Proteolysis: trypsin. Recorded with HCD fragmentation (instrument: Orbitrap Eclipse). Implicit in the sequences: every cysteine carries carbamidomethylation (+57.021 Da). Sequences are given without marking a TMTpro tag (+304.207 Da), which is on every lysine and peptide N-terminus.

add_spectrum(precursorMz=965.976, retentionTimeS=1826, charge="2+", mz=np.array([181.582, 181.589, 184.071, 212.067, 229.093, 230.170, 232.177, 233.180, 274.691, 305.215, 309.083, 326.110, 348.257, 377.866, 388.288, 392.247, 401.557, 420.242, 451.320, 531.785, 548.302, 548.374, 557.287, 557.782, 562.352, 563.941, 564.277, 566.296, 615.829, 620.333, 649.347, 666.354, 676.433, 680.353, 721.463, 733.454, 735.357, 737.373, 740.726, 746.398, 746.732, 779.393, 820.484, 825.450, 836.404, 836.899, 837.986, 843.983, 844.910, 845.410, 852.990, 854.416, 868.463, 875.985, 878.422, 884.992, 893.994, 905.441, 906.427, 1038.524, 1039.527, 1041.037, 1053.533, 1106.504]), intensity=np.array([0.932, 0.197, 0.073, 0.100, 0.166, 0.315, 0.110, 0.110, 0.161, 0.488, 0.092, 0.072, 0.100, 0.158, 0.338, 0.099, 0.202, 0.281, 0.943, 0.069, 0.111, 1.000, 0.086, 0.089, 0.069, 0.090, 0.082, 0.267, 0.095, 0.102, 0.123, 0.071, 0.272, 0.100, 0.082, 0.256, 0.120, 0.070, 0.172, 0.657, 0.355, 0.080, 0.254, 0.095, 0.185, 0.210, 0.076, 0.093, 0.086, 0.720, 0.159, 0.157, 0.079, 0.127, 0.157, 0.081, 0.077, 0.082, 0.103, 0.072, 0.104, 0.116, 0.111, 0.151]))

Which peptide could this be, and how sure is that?
DQTNDNNMNEK
Probability correct: 0.99
Other contenders: -

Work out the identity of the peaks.
intact tag at 305.215; a1 at 392.247; b1 at 420.242; y1 at 451.320; b2 at 548.302; y2-H2O at 562.352; b3 at 649.347; y4 at 825.450; b5 at 878.422; y6 at 1053.533; b7 at 1106.504